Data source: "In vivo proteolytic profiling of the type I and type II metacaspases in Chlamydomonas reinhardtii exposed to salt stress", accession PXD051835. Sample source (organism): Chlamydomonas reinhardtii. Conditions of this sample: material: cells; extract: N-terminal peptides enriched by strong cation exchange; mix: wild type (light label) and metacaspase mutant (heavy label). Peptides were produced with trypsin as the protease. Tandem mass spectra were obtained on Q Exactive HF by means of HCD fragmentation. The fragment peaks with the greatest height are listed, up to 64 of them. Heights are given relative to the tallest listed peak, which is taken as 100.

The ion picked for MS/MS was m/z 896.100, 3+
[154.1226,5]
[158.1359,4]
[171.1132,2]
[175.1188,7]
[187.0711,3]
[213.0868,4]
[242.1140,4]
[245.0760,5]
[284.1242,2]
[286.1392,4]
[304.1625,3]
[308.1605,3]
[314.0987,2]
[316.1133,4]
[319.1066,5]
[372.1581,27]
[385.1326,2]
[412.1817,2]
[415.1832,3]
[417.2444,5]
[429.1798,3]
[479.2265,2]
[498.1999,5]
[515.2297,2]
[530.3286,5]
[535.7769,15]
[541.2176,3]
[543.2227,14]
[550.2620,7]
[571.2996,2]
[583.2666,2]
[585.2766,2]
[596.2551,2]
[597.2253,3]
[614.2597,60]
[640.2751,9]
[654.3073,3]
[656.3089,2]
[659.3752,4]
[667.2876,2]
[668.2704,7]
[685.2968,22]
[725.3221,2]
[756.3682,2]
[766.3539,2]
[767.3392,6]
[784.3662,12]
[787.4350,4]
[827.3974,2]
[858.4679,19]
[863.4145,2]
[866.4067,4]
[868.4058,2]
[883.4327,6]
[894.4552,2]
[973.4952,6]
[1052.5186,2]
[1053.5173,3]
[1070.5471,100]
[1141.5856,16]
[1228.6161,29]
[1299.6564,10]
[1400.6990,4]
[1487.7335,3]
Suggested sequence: QLMGNAAVVADESTASAPDAQEILER
P(correct): 98%
Modifications: none; Formula: C111H184N32O43S; Monoisotopic mass: 2685.2916 Da; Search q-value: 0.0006; Organism: Chlamydomonas reinhardtii; Precursor neutral mass: 2685.278 Da; Order not shown by the fragments: Q1-A10, D11-E12
Peaks accounted for:
175.12 y1
304.16 y2
417.24 y3
530.33 y4
659.38 y5
787.44 y6
858.47 y7
973.50 y8
535.78 y9²⁺
1141.59 y10
571.30 y10²⁺
1228.62 y11
1299.66 y12
1400.70 y13
1487.73 y14
866.41 y16²⁺
1052.52 b11-H2O
171.11 int(AV)
187.07 int(AD)
213.09 int(PD)
245.08 int(DE)
284.12 int(APD)
286.14 int(VAD)
316.11 int(ADE)
412.18 int(PDAQ)
415.18 int(VADE)
654.31 int(PDAQEI)
1053.52 b11-H2O 13C